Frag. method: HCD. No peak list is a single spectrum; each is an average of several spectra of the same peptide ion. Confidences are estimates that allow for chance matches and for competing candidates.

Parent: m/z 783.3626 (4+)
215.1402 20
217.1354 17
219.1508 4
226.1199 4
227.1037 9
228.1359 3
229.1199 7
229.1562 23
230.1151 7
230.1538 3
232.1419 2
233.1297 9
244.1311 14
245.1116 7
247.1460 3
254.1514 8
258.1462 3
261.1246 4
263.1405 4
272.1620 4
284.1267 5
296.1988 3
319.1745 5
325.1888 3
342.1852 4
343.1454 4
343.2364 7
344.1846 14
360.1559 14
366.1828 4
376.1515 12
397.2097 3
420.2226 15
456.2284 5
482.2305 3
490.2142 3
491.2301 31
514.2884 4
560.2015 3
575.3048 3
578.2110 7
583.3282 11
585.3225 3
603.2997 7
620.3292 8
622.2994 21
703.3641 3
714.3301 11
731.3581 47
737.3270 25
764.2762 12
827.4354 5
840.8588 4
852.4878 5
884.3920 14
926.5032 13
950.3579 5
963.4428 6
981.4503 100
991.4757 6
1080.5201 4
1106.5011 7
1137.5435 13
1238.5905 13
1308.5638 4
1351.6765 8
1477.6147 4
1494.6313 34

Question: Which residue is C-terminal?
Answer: Arginine, R.

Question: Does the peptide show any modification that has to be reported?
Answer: Modifications to report: none.

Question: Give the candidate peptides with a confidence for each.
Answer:
- LPMNFQPYDSDADWVITGVPFDMATSGR - 99%

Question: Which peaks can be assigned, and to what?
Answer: 215.1402 is internal IT, 226.1199 is internal QP, 232.1419 is y2, 233.1297 is internal PY-CO, 254.1514 is internal GVP, 258.1462 is internal TGV, 261.1246 is internal PY, 272.1620 is internal ITG, 319.1745 is y3, 342.1852 is b3, 343.1454 is internal PMN, 360.1559 is internal PFD, 376.1515 is internal PYD, 420.2226 is y4, 456.2284 is b4, 490.2142 is internal PMNF, 491.2301 is y9++, 575.3048 is a5, 578.2110 is internal PYDSD, 603.2997 is b5, 622.2994 is y6, 703.3641 is a6, 714.3301 is b6-NH3, 731.3581 is b6, 737.3270 is y7, 884.3920 is y8, 963.4428 is y9-H2O, 981.4503 is y9, 991.4757 is b8, 1080.5201 is y10, 1106.5011 is b9, 1137.5435 is y11, 1238.5905 is y12, 1308.5638 is b11, 1351.6765 is y13, 1477.6147 is b13-NH3, 1494.6313 is b13

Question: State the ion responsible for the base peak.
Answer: mz=981.4503; ion=y9; description=the last 9 residues (PFDMATSGR), charge 1+